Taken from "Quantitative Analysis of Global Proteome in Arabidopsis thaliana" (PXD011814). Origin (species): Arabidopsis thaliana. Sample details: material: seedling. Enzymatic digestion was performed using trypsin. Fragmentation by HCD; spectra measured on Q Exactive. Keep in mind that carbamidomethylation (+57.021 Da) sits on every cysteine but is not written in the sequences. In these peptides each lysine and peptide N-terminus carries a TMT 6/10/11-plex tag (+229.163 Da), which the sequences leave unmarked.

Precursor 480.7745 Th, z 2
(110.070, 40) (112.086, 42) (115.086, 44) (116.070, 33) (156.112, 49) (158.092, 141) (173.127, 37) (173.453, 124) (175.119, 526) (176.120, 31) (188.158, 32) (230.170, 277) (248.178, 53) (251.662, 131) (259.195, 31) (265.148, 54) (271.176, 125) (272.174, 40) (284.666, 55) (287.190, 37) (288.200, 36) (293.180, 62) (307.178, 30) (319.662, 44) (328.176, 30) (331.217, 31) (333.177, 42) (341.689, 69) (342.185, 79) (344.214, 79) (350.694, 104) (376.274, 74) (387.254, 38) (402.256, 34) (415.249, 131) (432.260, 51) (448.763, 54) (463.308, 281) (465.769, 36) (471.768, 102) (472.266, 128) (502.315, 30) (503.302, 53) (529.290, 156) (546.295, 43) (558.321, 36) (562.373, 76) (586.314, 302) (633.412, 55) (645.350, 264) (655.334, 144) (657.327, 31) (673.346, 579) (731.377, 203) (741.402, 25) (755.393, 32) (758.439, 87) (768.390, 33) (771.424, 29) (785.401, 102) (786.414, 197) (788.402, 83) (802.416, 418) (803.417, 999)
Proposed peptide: GGANGSLR
Confidence in the match: 0.65
Not ruled out: GGANGSIR (prob. 0.35)
These differ only by I and L, which have the same mass.
Explained peaks under the best match: 673.346 -> b6+, 175.119 -> y1+, 586.314 -> b5+, 230.170 -> tag ion, 645.350 -> a6+, 529.290 -> b4+, 655.334 -> b6-H2O+, 158.092 -> y1-NH3+, 415.249 -> b3+, 472.266 -> precursor-NH3++, 271.176 -> y2-NH3+, 471.768 -> precursor-H2O++, 344.214 -> b2+, 432.260 -> y4+, 546.295 -> y5+, 112.086 -> Imm-R-NH3, 387.254 -> a3+, 287.190 -> b1+, 288.200 -> y2+, 558.321 -> a5+, 657.327 -> y7-NH3+, 259.195 -> a1+